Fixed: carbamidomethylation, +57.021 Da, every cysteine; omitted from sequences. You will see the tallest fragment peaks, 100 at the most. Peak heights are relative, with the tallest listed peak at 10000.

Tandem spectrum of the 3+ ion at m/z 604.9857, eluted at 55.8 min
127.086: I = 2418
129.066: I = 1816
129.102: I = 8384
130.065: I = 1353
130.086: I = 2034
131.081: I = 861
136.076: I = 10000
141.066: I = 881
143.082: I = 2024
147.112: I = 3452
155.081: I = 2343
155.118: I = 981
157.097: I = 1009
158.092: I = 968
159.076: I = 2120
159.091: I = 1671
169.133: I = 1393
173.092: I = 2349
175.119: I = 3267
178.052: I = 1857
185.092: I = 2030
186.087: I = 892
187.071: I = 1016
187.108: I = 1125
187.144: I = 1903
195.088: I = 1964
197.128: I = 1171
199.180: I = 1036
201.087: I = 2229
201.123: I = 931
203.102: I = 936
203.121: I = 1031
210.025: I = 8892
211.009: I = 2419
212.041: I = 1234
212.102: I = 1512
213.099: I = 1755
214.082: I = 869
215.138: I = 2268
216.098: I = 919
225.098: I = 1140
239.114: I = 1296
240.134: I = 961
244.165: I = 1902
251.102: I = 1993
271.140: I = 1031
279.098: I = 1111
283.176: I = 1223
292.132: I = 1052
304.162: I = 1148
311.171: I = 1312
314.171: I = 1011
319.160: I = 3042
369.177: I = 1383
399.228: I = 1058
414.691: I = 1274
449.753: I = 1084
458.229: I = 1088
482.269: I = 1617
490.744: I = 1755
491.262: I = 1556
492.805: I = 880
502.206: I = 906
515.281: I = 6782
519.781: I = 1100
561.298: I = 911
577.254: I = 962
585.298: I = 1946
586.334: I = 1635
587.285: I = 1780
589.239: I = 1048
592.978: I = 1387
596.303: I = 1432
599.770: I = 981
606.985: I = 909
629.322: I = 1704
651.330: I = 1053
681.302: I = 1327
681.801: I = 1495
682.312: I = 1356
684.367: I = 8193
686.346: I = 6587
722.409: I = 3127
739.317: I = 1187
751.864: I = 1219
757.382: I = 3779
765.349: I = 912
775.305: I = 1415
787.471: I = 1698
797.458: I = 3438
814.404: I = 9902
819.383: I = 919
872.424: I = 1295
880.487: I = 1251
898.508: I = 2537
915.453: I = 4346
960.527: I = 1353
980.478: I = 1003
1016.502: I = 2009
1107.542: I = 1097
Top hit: AAQKADVLTTGAGNPVGDK
How sure: 0.99
Modifications: none | Molecular formula: C76H129N23O28 | Calculated monoisotopic mass: 1811.9377 Da | Mass error: -1.4 ppm | Matched intensity: 38% | Cleavages seen: 13 of 18 | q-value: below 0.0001 | Protein: Catalase (CAT, P04040) | Position in protein: 20-38 | Protein's organism: Homo sapiens | Stretches of unproven order: K4-D6, P15-V16, G17-D18
Matched peaks: y1-H2O (129.102); y1-NH3 (130.086); b2 (143.082); y1 (147.112); GAG internal (186.087); b3 (271.140); NPV internal (311.171); y3 (319.160); PVGD internal (369.177); b9++ (449.753); y10++ (458.229); y5 (515.281); b11-H2O++ (519.781); b6 (585.298); y6 (629.322); b7 (684.367); y7 (686.346); y8 (757.382); b8 (797.458); y9 (814.404); b9-H2O (880.487); y10 (915.453); y11 (1016.502)

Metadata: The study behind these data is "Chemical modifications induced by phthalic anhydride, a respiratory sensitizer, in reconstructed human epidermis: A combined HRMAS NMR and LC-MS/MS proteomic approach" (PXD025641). Organism of origin: Homo sapiens. Recorded for this sample: material: reconstructed human epidermis. Protease: trypsin. Data were collected on Q Exactive HF.